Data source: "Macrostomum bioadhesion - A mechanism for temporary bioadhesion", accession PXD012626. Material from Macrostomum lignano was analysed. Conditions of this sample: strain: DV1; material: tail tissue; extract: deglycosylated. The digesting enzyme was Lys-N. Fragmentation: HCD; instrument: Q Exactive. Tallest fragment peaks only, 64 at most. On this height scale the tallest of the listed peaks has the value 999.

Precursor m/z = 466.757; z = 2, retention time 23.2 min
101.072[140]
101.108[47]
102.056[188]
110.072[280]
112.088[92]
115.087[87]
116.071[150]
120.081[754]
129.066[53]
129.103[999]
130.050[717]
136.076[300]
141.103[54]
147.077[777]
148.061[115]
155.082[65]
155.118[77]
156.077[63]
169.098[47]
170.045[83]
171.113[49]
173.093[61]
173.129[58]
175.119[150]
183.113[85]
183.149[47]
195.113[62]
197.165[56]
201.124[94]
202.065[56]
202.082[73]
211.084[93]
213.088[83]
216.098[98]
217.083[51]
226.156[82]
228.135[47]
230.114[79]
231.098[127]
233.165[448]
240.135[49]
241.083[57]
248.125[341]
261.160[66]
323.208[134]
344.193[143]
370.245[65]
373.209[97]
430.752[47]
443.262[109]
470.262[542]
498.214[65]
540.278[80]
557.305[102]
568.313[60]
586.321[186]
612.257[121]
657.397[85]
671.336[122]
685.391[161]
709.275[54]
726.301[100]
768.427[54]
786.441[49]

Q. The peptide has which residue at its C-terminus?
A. Glutamine, i.e. Q.

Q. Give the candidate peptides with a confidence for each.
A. KGLASEVTQ (confidence 0.99)

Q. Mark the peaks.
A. 101.072 -> immonium Q, 101.108 -> a1, 102.056 -> immonium E, 129.066 -> y1-18, 130.050 -> y1-17, 147.077 -> y1, 169.098 -> b2-17, 230.114 -> y2-18, 231.098 -> y2-17, 248.125 -> y2, 370.245 -> b4, 568.313 -> b6-18, 586.321 -> b6, 657.397 -> a7, 685.391 -> b7, 768.427 -> b8-18, 786.441 -> b8
Another precursor seems to contribute: KSGAVNLNNC(+57.02)RY, charge 3, m/z 465.90; its peaks: 344.193 -> b4, 443.262 -> b5, 498.214 -> y3, 557.305 -> b6, 612.257 -> y4, 726.301 -> y5